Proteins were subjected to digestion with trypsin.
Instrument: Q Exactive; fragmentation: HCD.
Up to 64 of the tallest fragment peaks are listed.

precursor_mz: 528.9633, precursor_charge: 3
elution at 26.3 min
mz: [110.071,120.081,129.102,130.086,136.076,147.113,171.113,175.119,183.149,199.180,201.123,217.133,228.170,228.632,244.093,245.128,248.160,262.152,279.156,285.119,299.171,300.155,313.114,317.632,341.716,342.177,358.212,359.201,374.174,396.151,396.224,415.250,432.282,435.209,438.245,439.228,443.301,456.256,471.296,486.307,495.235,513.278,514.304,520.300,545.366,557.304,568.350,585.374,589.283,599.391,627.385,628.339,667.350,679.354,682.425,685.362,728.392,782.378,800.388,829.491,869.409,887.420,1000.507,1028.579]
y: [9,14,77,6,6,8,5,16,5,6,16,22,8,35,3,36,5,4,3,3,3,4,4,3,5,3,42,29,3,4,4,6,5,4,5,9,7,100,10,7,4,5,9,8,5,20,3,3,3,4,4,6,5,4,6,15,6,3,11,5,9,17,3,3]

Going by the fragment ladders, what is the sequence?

The precursor is at m/z 528.9633, its charge is 3+, and its neutral mass is 1583.868 Da.

Reading from the C-terminal end, the y series starts at water plus a proton (19.018):
y1 175.119: +156.101 = R
y2 262.152: +87.033 = S
y3 359.201: +97.049 = P
y4 456.256: +97.055 = P
y5 557.304: +101.048 = T
y6 628.339: +71.035 = A
y7 685.362: +57.023 = G
y8 800.388: +115.026 = D
y9 887.420: +87.032 = S
y10 1000.507: +113.087 = L/I
Gap between the last y ion and the whole peptide (MH+): 584.37 = a stretch of undetermined residues

b ions, from the N-terminus, starting at a proton (1.007):
b2 228.170: +227.163 = a gap that fits K + V (order open)
b ion 585.374: +357.204 = a stretch of undetermined residues
b ion 1028.579: +443.205 = a stretch of undetermined residues

Partial sequence: [gap 227.163][gap 357.204]LSDGATPPSR. Any L could be I.

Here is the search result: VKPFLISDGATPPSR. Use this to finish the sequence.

227.163: VK, 227.163 by calculation
357.204: PFL, 357.205 by calculation
Peptide mass: 1583.867 Da (calculated).

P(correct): 99%
Peak identities:
m/z 175.12: y1
m/z 262.15: y2
m/z 359.20: y3
m/z 456.26: y4
m/z 228.63: y4^2+
m/z 557.30: y5
m/z 279.16: y5^2+
m/z 628.34: y6
m/z 685.36: y7
m/z 800.39: y8
m/z 887.42: y9
m/z 1000.51: y10
m/z 679.35: y13^2+
m/z 228.17: b2
m/z 585.37: b5
m/z 1028.58: b10
m/z 342.18: y3-NH3
m/z 438.25: y4-H2O
m/z 439.23: y4-NH3
m/z 667.35: y7-H2O
m/z 782.38: y8-H2O
m/z 869.41: y9-H2O
m/z 435.21: y9-H2O^2+
m/z 568.35: b5-NH3
m/z 201.12: int. IS
m/z 217.13: int. PF-CO
m/z 244.09: int. DGA
m/z 245.13: int. PF
m/z 358.21: int. PFL
m/z 471.30: int. PFLI
m/z 486.31: int. KPFL
m/z 120.08: F immonium
Likely interfering peptide: EVFHIALTK [z=2] - y1 147.11, y2 248.16, y4 432.28, y5 545.37, y6 682.43, y7 829.49